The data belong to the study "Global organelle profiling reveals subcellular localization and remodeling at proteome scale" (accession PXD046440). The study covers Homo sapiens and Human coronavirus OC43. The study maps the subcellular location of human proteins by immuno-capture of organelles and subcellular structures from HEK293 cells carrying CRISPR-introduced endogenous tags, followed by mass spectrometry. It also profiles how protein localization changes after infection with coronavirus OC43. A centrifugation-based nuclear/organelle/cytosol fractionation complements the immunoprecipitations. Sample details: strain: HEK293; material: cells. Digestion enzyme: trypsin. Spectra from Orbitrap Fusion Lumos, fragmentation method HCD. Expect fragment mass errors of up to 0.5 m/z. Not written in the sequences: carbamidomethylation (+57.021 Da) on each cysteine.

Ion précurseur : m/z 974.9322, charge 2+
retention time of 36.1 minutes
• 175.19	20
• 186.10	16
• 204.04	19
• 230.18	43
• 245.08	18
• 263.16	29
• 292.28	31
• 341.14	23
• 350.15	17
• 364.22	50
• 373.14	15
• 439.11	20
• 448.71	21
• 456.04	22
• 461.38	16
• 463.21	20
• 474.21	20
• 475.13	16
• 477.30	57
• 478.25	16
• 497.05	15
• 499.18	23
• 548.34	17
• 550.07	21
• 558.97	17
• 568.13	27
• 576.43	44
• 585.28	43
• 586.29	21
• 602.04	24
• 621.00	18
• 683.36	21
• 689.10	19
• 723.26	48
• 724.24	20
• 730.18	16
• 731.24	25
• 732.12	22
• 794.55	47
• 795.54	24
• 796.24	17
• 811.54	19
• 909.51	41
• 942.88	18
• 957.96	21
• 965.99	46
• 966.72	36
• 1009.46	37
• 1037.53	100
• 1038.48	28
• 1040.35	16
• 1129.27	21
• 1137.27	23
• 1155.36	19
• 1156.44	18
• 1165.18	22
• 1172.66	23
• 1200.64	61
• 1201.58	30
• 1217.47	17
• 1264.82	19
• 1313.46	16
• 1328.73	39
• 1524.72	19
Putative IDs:
1. ILHLVM(+15.99)ADGAYQEDNDE, 99%
Mods: oxidation on M6
Formula: C82H125N21O32S
Monoisotopic mass: 1947.8520 Da
Intensity explained: 48%
Cleavages seen: 10 of 16
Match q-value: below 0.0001
Protein match: Serine/threonine-protein kinase Nek1 (NEK1, Q96PY6)
Stretches of unproven order: I1-H3, G9-A10, E13-N15, D16-E17
Ion assignments: {"245.08": "y2-H2O", "263.16": "y2", "364.22": "b3", "474.21": "y4-H2O", "477.30": "b4", "478.25": "b4 13C", "548.34": "a5", "576.43": "b5", "723.26": "b6", "724.24": "b6 13C", "731.24": "y6-H2O", "794.55": "b7", "795.54": "b7 13C", "909.51": "b8", "965.99": "prec-H2O^2+", "1037.53": "b10", "1038.48": "b10 13C", "1040.35": "y9", "1155.36": "y10", "1172.66": "a11", "1200.64": "b11", "1201.58": "b11 13C", "1328.73": "b12"}